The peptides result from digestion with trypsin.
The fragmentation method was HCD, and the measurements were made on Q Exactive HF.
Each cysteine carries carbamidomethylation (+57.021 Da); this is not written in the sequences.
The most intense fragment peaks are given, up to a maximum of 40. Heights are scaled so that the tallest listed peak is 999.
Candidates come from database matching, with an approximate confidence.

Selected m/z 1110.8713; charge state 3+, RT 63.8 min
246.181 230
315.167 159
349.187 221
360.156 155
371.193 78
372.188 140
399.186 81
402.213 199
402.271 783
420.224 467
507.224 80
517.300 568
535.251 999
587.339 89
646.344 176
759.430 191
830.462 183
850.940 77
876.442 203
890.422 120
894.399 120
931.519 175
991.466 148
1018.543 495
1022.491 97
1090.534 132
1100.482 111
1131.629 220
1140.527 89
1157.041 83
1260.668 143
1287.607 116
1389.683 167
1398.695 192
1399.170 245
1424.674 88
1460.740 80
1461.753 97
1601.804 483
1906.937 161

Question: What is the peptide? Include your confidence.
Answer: YGKADPFDFVFHGGSGSTAEEISTALEN(+0.98)GVVK (prob. 99%)

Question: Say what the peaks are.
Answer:
y2	246.18
y6-NH3²⁺	315.17
b3	349.19
int(DPF)	360.16
int(N(+0.98)GVV)	371.19
int(GKAD)	372.19
b4-H2O	402.21
y4	402.27
b4	420.22
int(PFDF)	507.22
y5	517.30
b5	535.25
y6	646.34
y7	759.43
y8	830.46
b8	894.40
y9	931.52
y10	1018.54
y21²⁺	1022.49
b21²⁺	1100.48
y11	1131.63
b10	1140.53
b22²⁺	1157.04
y12	1260.67
b11	1287.61
y27-H2O²⁺	1389.68
y27²⁺	1398.70
b12	1424.67
y14	1460.74
y14 M+1	1461.75
y20	1906.94

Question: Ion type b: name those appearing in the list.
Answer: b3, b4, b5, b8, b10, b11, b12, b21 and b22.